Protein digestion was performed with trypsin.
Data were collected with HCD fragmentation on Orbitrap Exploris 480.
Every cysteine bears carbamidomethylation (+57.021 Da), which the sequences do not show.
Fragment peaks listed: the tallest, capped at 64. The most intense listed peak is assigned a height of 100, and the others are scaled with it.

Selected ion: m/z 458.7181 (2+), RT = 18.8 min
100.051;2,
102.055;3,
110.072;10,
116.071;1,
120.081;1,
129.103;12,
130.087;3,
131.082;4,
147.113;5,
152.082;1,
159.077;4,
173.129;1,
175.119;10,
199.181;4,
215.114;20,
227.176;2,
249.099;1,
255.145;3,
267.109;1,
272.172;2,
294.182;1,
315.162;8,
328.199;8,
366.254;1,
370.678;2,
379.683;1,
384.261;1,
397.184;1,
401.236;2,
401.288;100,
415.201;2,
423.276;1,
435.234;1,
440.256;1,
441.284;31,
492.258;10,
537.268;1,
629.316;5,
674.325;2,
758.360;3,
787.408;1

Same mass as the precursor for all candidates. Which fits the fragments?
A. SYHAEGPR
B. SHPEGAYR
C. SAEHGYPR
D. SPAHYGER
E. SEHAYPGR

SAEHGYPR, option C. Matched ions (b and y): 3 for A, 2 for B, 10 for C, 2 for D and 3 for E.

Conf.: 0.99
Ions assigned: H immonium = 110.07; y4 = 492.26; y1 = 175.12; y5²⁺ = 315.16; y5 = 629.32; a2 = 131.08; b2 = 159.08; E immonium = 102.06; y6 = 758.36; y2-NH3 = 255.15; y2 = 272.17; y6-H2O²⁺ = 370.68; y7²⁺ = 415.20; y6²⁺ = 379.68; y3 = 435.23